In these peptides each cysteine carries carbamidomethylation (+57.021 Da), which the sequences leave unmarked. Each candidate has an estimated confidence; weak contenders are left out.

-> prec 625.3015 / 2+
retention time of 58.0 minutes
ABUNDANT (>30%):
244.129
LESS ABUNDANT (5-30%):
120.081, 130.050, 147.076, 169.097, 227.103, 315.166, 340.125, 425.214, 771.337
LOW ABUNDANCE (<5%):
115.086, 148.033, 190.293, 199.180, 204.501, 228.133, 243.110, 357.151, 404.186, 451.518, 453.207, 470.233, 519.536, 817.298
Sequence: QNNIFNGFAPQ
Estimated confidence: 99%
Modifications: none; Precursor mass error: -0.2 ppm; Matched intensity: 84%; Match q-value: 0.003; Neutral mass: 1248.588 Da; Peptide ends: one end was not made by the enzyme; Residues whose order the peaks leave open: Q1-N2, F5-F8
What each peak is: F immonium at 120.081, y1-NH3 at 130.050, y1 at 147.076, int(AP) at 169.097, y2-NH3 at 227.103, int(NI) at 228.133, b2 at 243.110, y2 at 244.129, y3 at 315.166, b3-NH3 at 340.125, b3 at 357.151, b4-NH3 at 453.207, b4 at 470.233, b7-NH3 at 771.337

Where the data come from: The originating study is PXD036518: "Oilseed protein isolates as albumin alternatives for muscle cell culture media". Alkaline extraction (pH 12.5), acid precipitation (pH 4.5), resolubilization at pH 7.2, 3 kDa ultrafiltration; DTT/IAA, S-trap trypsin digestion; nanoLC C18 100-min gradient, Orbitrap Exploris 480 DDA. The sample: organism: Brassica napus; material: rapeseed protein isolate; extract: alkaline extraction, acid precipitation, soluble at pH 7.2, ultrafiltration 3 kDa. The peptides result from digestion with trypsin. Instrument: Orbitrap Exploris 480, HCD.